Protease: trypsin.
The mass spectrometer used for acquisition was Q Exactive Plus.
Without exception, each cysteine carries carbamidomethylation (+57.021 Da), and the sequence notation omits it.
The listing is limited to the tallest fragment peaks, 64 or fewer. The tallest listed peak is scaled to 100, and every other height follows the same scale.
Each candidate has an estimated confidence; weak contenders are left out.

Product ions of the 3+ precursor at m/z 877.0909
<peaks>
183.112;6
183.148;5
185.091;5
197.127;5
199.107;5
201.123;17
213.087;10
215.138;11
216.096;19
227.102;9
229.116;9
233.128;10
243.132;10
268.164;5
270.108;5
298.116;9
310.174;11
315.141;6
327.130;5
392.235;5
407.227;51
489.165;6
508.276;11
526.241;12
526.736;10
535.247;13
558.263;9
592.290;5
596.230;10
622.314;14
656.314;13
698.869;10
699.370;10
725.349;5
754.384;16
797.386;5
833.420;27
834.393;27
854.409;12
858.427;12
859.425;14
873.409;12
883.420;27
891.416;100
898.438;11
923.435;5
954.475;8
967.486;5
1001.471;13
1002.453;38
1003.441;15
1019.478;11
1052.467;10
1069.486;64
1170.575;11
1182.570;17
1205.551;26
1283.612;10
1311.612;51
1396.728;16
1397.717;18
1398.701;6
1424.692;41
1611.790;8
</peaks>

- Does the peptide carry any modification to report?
  No.

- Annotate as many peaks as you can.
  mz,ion
310.174,y2
407.227,y3
508.276,y4
622.314,y5
834.393,y7
891.416,y8
1019.478,y9
1205.551,y10
216.096,b2
558.263,b5
883.420,b8
954.475,b9
1069.486,b10
535.247,b10(2+)
1182.570,b11
1311.612,b12
656.314,b12(2+)
1424.692,b13
898.438,b16(2+)
873.409,y8-H2O
1001.471,y9-H2O
1002.453,y9-NH3
327.130,b3-H2O
1052.467,b10-NH3
526.241,b10-H2O(2+)
526.736,b10-NH3(2+)
797.386,b14-NH3(2+)
1283.612,a12
185.091,int PD-CO
199.107,int TP
201.123,int LD-CO
213.087,int PD
215.138,int IE-CO
229.116,int LD
243.132,int IE
270.108,int GPD
315.141,int WQ

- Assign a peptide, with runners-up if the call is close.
  NTEGRPLDADIELWQGPDNTPYK (0.99)

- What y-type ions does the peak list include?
  y2, y3, y4, y5, y7, y8, y9 and y10.